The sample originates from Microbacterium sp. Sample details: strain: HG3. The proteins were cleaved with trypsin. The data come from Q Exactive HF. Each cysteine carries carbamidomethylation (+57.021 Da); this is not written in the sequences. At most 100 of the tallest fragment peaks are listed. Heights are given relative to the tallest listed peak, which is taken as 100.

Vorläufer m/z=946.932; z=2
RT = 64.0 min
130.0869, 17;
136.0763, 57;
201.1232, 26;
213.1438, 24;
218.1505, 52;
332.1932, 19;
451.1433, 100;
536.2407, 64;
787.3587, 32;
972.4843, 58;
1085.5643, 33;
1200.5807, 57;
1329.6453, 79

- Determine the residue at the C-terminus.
  Lysine (K)

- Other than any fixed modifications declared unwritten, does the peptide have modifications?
  None.

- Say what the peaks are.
  218.1505 y2; 332.1932 y3; 787.3587 y6; 972.4843 y8; 1085.5643 y9; 1200.5807 y10; 1329.6453 y11; 451.1433 b4; 130.0869 y1-NH3; 201.1232 y2-NH3; 136.0763 imm. Y

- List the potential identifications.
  {"YGDDIEDLGKYYENAK": 0.99}

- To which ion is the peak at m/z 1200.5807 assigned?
  Identity of m/z 1200.5807: y10 - the last 10 residues (DLGKYYENAK), charge 1+.